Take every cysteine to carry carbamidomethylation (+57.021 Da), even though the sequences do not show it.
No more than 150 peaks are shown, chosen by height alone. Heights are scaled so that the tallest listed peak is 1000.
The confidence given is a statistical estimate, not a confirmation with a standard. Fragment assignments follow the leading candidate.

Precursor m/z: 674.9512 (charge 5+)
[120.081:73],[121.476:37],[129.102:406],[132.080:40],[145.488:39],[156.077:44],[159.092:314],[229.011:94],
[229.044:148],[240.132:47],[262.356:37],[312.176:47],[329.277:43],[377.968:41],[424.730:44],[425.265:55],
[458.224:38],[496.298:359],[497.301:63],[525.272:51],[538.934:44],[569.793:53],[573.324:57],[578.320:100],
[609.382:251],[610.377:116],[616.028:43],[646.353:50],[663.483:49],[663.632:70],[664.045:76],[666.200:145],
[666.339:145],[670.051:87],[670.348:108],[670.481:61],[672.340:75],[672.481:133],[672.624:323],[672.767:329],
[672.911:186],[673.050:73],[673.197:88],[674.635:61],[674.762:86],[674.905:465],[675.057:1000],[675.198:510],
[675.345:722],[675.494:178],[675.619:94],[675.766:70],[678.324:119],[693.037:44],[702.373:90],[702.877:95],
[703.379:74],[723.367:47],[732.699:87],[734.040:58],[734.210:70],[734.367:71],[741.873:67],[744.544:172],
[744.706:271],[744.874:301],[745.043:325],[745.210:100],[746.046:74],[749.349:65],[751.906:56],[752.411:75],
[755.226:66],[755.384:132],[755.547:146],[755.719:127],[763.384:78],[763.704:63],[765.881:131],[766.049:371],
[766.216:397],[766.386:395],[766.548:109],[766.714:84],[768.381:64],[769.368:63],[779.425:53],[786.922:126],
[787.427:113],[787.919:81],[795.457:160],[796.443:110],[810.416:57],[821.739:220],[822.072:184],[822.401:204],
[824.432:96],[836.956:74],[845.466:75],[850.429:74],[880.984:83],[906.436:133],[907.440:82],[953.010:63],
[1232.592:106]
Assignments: 156.077 [y1], 159.092 [imm W], 312.176 [y2], 425.265 [y3], 496.298 [y4], 497.301 [y4 iso1], 569.793 [y9++], 609.382 [y5], 749.349 [y12++], 795.457 [y6], 821.739 [b22+++], 822.072 [b22+++ iso1], 822.401 [b22+++ iso2], 824.432 [b15++], 880.984 [b16++]
Matches:
- KYETSGIGEARVKEVLLDEDDDLWIALRH, probability 0.90
Chemical formula: C149H236N40O49
Calculated monoisotopic mass: 3369.7205 Da
Explained intensity: 15%
Cleavages seen: 11 of 28
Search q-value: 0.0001
Source protein: Syntaxin-binding protein 1 (STXBP1, P61764)
Residues: 265-293
Organism: Homo sapiens
Measured neutral mass: 3369.720 Da

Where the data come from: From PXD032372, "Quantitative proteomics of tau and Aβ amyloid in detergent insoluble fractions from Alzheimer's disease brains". In terms of species, the sample is from Homo sapiens. The sample: material: frontal cortex; clinical group: Alzheimer's disease. Proteins were digested with Lys-N. These are HCD spectra acquired on Orbitrap Eclipse.